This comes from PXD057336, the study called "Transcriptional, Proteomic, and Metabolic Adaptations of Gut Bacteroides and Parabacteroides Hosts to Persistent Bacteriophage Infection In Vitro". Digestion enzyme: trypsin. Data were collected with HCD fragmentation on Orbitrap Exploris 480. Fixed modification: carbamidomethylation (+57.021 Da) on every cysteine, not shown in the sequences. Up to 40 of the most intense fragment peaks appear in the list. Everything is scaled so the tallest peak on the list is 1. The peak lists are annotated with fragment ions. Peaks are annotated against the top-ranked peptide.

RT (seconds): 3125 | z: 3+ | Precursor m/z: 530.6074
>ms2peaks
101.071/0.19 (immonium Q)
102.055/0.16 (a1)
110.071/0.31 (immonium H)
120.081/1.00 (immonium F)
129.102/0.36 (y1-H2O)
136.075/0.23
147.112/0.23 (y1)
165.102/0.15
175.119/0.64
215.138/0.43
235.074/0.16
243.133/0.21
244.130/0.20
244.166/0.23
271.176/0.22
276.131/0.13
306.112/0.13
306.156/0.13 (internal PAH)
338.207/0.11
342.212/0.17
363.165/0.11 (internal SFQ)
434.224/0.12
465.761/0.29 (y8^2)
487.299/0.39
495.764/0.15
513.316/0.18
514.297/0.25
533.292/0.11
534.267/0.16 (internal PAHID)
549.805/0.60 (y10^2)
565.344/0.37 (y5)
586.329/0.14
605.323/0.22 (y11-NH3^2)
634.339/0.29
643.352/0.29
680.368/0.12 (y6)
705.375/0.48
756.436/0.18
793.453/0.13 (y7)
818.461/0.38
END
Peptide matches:
* ESFQPAHIDPAHLK (0.90)
PTMs: none
Formula: C72H108N20O21
Calculated monoisotopic mass: 1588.7998 Da
Bonds covered: 6 of 13
Observed mass: 1588.800 Da
Residues the ladder does not order: E1-Q4, P5-A6, P10-L13